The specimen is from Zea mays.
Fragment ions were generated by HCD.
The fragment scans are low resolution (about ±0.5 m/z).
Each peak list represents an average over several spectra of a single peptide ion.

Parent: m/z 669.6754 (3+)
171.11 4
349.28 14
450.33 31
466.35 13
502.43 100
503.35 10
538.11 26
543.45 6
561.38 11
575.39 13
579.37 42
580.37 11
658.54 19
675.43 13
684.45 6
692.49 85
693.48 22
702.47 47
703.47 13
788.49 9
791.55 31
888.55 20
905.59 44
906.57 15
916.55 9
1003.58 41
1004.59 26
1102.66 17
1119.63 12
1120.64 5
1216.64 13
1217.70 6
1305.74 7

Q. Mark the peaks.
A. y3 +AMK = 349.28, y4 +T = 450.33, y5 +E = 579.37, y6 +I = 692.49, y7 +V = 791.55, y8 +N = 905.59, y10 +DV = 1119.63, y11 +W = 1305.74, b4 = 466.35, b6 +HV = 702.47, b7 +W = 888.55, b8 +D = 1003.58, b8(2+) = 502.43, b9 +V = 1102.66, b10 +N = 1216.64, b11(2+) +V = 658.54, y5-H2O = 561.38, y6-NH3 = 675.43, b6-H2O = 684.45, a5 = 575.39, y5 isotope = 580.37, y6 isotope = 693.48, b6 isotope = 703.47, y8 isotope = 906.57, y10 isotope = 1120.64, b10 isotope = 1217.70

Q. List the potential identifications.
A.
1. TNLHHVWDVNVIETAMK (confident)

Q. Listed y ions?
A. y3, y4, y5, y6, y7, y8, y10 and y11.